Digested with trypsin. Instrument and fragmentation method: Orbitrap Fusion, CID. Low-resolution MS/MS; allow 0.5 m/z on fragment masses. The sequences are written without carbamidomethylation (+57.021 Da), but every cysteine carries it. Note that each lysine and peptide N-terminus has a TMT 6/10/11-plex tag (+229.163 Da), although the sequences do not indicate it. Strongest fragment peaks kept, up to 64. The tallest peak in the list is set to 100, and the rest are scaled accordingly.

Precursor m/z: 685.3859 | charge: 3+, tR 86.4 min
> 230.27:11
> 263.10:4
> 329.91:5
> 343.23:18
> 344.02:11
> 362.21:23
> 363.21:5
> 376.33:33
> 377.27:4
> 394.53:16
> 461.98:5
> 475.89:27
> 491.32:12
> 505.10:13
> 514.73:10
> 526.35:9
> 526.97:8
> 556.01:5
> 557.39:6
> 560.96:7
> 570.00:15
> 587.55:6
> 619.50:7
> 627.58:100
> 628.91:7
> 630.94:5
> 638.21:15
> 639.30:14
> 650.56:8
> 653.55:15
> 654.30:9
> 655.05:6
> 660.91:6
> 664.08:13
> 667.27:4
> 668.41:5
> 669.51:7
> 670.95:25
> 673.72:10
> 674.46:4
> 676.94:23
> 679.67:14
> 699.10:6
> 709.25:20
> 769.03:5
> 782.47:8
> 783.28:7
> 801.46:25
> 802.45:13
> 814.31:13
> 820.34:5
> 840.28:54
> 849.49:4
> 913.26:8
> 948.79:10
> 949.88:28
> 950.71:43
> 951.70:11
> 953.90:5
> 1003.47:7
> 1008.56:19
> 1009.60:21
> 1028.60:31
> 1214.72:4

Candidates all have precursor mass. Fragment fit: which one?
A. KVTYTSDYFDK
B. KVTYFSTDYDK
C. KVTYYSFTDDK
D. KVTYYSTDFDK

KVTYTSDYFDK, choice A.

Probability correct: 99%
Fragment ions:
ion	m/z
b7^2	627.58
b10^2	840.28
b4	950.71
y1	376.33
b4^2	475.89
y4	801.46
b8^2	709.25
b3^2	394.53
y3	638.21
b6^2	570.00
p-H2O^3	679.67
y4 isotope	802.45
y2	491.32
b4 isotope	951.70
b5^2	526.35
b9^2	782.47
y6	1003.47
b2-NH3	669.51
b6-H2O^2	560.96
b1	587.55
y1 isotope	377.27